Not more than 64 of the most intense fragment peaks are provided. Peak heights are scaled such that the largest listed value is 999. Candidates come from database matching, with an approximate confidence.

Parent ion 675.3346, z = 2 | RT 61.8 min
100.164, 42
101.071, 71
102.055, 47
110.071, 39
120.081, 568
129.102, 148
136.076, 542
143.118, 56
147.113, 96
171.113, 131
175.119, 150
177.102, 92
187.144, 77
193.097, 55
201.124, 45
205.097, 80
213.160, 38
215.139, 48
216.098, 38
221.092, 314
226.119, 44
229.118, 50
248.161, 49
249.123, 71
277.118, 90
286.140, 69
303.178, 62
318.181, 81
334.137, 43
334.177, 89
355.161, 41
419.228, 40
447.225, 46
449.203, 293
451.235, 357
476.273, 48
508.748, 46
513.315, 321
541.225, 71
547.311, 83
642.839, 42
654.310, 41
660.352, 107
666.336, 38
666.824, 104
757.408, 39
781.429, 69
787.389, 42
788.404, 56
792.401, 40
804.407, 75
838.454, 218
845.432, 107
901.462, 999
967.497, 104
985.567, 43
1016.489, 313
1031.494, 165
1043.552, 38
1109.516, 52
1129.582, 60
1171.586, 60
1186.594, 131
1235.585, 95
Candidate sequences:
1. YGLDPQEADLTK 99%
Elemental formula: C59H92N14O22
Theoretical neutral mass: 1348.6511 Da
Error: +2.7 ppm
Matched intensity: 58%
Backbone bonds with an ion: 9 of 11
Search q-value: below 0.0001
Stretches of unproven order: Q6-E7, D9-L10
Assignments:
101.071	immonium Q
102.055	immonium E
129.102	y1-H2O
136.076	immonium Y
147.113	y1
187.144	LT-CO internal
193.097	a2
201.124	LD-CO internal
215.139	LT internal
221.092	b2
226.119	PQ internal
229.118	LD internal
248.161	y2
286.140	GLD internal
334.177	b3
355.161	PQE internal
449.203	b4
451.235	y8 2+
476.273	y4
508.748	y9 2+
541.225	PQEAD internal
547.311	y5
654.310	PQEADL internal
666.824	parent-NH3 2+
787.389	y7-NH3
804.407	y7
901.462	y8
1016.489	y9
1129.582	y10
1186.594	y11
Probable co-eluting peptide: IGFEGGQM[+15.9949]PIQR, 2+, precursor 674.84. Ions: b2 171.113, y1 175.119, y2 303.178, b3 318.181, b4 447.225, y4 513.315, y5 660.352, y6 788.404, y7 845.432, y9 1031.494, y11 1235.585

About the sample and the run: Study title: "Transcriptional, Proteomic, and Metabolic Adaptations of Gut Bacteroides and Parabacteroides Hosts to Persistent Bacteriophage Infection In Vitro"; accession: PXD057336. The proteins had been digested by trypsin. The measurements used Orbitrap Exploris 480 as the mass spectrometer and HCD for fragmentation.